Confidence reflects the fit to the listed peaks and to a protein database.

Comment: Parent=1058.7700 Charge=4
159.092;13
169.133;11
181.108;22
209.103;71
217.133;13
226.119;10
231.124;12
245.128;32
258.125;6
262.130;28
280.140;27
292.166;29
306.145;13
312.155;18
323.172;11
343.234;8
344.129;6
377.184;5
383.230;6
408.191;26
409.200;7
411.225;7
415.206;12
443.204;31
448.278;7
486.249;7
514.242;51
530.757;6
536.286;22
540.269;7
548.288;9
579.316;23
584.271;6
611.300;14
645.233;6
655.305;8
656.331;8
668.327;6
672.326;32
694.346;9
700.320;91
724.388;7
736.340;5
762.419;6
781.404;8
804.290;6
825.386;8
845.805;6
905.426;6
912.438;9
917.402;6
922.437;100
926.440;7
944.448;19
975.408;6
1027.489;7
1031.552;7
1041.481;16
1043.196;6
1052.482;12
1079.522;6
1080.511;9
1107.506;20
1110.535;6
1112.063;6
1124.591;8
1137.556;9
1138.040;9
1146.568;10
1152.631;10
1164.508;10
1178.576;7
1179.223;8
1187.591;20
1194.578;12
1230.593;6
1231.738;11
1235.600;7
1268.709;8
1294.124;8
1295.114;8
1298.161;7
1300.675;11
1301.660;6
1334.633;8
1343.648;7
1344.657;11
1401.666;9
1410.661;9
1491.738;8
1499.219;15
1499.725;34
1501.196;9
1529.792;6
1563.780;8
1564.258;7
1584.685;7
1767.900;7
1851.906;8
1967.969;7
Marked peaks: 448.278 is y4, 579.316 is y5 +M, 694.346 is y6 +D, 825.386 is y7 +M, 922.437 is y8 +P, 1187.591 is y10 +KH, 1300.675 is y11 +I, 926.440 is y15++, 1052.482 is y17++ +HD, 1294.124 is y22++, 1343.648 is y23++ +V, 1499.219 is y26++ +PVD, 209.103 is b2 +HA, 280.140 is b3 +A, 443.204 is b4 +Y, 514.242 is b5 +A, 700.320 is b6 +W, 944.448 is b8 +PF, 1107.506 is b9 +Y, 1235.600 is b10 +K, 343.234 is y3-H2O, 1041.481 is y9-H2O, 1967.969 is y33-H2O++, 262.130 is b3-H2O, 181.108 is a2, 415.206 is a4, 486.249 is a5, 672.326 is a6, 217.133 is PF-CO internal, 245.128 is PF internal, 258.125 is AW internal, 292.166 is YK internal, 306.145 is AAY internal, 312.155 is PVD internal, 344.129 is PMD internal, 377.184 is AAYA internal, 408.191 is PFY internal, 411.225 is PVDV internal, 536.286 is PFYK internal, 540.269 is PVDVE internal, 611.300 is PVDVEA internal, 159.092 is Imm-W, 1499.725 is y26++ isotope
Peptide candidates:
1. HAAYAWPFYKPVDVEALGLHDYC[Carbamidomethyl]DIIKHPMDMSTIK - 0.99
Elemental formula: C195H287N47O53S3
Matched intensity: 68%
Taxon: Homo sapiens
Observed mass: 4231.051 Da
Order taken from the database: H1-A2, P7-F8, P11-D13, E15-L19, H20-D21, Y22-I25, K27-H28, S33-K36

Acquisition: The analysed material came from Homo sapiens. Sample details: strain: HEK293T; material: Myc-BRD4 immunoprecipitate gel band; genotype: overexpression of Myc-BRD4. Digested with trypsin. Acquisition: HCD on Orbitrap Fusion Lumos.